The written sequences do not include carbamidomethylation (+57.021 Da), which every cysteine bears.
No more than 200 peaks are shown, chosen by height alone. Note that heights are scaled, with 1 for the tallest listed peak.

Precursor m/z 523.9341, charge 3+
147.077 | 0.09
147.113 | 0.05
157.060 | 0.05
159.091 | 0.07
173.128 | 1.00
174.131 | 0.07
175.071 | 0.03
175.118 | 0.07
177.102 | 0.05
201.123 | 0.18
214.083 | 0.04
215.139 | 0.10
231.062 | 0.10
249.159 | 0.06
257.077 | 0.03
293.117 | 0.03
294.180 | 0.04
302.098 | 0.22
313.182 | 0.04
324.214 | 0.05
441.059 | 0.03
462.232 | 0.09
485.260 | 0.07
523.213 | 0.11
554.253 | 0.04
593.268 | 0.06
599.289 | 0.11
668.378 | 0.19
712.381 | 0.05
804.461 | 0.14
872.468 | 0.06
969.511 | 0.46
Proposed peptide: SIDDAVGSLLHTEGR
Assignment confidence: 90%
Elemental formula: C65H108N20O25 | Theoretical neutral mass: 1568.7794 Da | Matched intensity: 64% | Cleavages seen: 6 of 14 | Protein's organism: Caenorhabditis elegans | Neutral mass: 1568.780 Da
Fragment ions: 175.118 = y1; 462.232 = y4; 599.289 = y5; 712.381 = y6; 969.511 = y9; 485.260 = y9^2; 201.123 = b2; 173.128 = a2; 231.062 = DD internal; 302.098 = DDA internal; 174.131 = a2+i

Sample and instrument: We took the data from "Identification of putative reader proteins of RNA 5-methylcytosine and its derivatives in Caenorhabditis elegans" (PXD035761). Species of origin: Caenorhabditis elegans. Recorded for this sample: material: whole worm lysate, RNA bait pulldown; time: gravid adult; medium: NGM plates with E. coli HB101. Digestion enzyme: trypsin. These spectra were measured on Q Exactive. Note that fragments of known charge are reported as if singly charged.